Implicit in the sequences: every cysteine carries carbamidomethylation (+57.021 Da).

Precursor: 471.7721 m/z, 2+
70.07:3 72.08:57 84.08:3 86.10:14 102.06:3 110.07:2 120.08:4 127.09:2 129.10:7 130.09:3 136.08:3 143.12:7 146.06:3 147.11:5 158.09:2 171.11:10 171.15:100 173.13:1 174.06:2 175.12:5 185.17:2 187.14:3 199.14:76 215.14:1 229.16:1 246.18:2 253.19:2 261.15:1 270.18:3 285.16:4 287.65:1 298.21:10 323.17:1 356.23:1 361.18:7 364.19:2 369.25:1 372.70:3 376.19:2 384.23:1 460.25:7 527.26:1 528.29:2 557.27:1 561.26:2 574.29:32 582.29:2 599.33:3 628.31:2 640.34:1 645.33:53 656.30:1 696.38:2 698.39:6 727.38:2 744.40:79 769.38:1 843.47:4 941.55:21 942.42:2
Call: VVVANVT[+27.9949]GR
Estimated probability: 0.90
Modifications: formylation on T7
Molecular formula: C40H71N13O13
Monoisotopic mass: 941.5294 Da
Explained intensity: 80%
Backbone bonds with an ion: 7 of 8
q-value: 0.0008
Neutral mass: 941.530 Da
Order not fixed by the main ion series: T7-G8
Peak labels: immonium V at 72.08, internal VA-CO at 143.12, y1-NH3 at 158.09, internal VA at 171.11, a2 at 171.15, y1 at 175.12, b2 at 199.14, internal VVA at 270.18, internal VAN at 285.16, y5^2 at 287.65, b3 at 298.21, y6^2 at 323.17, y3 at 361.18, y7-NH3^2 at 364.19, b4 at 369.25, y7^2 at 372.70, internal VVAN at 384.23, y4 at 460.25, y5-NH3 at 557.27, y5 at 574.29, y6-NH3 at 628.31, y6 at 645.33, y7-NH3 at 727.38, y7 at 744.40, y8 at 843.47

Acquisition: This one is from Arabidopsis thaliana. The sample: strain: Col-0; material: root; treatment: biotin 150 µM, 1 h; extract: streptavidin pull-down of biotinylated proteins. The peptides result from digestion with trypsin. MS/MS acquired on Q Exactive HF. Fragment m/z values are singly charged equivalents where a charge could be assigned, and as recorded otherwise.